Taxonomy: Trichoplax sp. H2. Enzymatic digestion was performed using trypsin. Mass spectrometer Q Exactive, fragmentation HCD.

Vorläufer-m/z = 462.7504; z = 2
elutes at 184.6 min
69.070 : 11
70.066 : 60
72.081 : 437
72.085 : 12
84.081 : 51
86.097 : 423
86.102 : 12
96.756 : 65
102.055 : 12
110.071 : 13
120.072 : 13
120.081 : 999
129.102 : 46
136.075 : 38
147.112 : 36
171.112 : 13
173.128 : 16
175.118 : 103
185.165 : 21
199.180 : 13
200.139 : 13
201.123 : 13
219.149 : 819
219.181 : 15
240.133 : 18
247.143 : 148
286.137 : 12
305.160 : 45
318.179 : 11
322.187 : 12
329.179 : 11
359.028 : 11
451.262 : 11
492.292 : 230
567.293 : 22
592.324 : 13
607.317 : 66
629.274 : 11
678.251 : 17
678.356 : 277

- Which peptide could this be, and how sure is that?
  FVADGIFR
Estimated confidence: secure, 99%

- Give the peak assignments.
  72.08 immonium V, 86.10 immonium L/I, 120.08 immonium F, 171.11 internal VA, 175.12 y1, 219.15 a2, 247.14 b2, 286.14 internal VAD, 305.16 y2-NH3, 318.18 b3, 322.19 y2, 492.29 y4, 607.32 y5, 678.36 y6

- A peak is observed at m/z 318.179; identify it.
  The signal at m/z 318.179 is annotated b3: the first 3 residues (FVA), charge 1+.

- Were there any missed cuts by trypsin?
  It has none.